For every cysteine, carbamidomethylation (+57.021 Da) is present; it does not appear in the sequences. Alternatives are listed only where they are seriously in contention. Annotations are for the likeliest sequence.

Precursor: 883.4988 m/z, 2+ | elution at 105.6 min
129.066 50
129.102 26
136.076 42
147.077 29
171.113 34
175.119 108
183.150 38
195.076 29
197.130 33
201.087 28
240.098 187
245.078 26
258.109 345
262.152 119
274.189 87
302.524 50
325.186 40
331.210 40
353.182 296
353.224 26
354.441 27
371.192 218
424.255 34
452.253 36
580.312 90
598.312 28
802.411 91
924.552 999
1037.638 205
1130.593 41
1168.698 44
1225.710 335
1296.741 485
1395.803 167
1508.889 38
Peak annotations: 129.07 = AG internal, 171.11 = VA internal, 175.12 = y1, 240.10 = b2-H2O, 258.11 = b2, 274.19 = y2, 353.18 = b3-H2O, 371.19 = b3, 452.25 = b4-H2O, 580.31 = b6-H2O, 598.31 = b6, 924.55 = y8, 1037.64 = y9, 1225.71 = y11, 1296.74 = y12, 1395.80 = y13, 1508.89 = y14
Proposed peptides:
1) EQLVAGMLPPLLTEVR (prob. 0.99)
Precursor error: +1.3 ppm | Explained intensity: 83% | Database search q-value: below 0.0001 | Measured neutral mass: 1764.983 Da | Order not shown by the fragments: E1-Q2, P9-E14

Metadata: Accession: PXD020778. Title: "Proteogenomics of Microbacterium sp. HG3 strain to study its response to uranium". The specimen is from Microbacterium sp. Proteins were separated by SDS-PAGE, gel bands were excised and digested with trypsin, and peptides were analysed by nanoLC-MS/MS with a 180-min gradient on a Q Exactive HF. Sample details: strain: HG3. Protein digestion was performed with trypsin. The instrument in this experiment was Q Exactive HF.